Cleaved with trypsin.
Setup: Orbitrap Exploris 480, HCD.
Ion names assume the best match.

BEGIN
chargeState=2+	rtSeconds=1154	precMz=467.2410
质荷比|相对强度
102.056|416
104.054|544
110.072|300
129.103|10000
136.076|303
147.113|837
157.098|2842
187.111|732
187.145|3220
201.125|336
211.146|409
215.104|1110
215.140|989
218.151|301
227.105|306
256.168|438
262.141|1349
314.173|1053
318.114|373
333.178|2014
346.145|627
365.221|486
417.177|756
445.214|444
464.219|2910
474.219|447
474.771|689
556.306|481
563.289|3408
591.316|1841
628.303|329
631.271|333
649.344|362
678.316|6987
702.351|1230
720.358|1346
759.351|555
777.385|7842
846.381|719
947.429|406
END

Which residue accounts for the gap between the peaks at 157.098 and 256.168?
The gap equals 99.070 and corresponds to valine (V), which has a residue mass of 99.068.

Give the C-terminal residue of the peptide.
Lysine [K].

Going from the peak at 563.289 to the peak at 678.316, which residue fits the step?
gap=115.027; residue=aspartate (D); residue mass=115.027

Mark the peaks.
147.11 = y_1+; 262.14 = y_2+; 333.18 = y_3+; 464.22 = y_4+; 563.29 = y_5+; 678.32 = y_6+; 777.39 = y_7+; 157.10 = b_2+; 256.17 = b_3+; 129.10 = a_2+; 187.11 = int(VD-CO); 215.10 = int(VD); 314.17 = int(VVD); 318.11 = int(MAD); 346.15 = int(DVM); 445.21 = int(VDVM); 104.05 = imm M

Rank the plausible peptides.
GVVDVMADK
ID confidence: very strong

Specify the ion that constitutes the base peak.
m/z 129.103 is a_2+: the first 2 residues (GV), charge 1+, minus CO.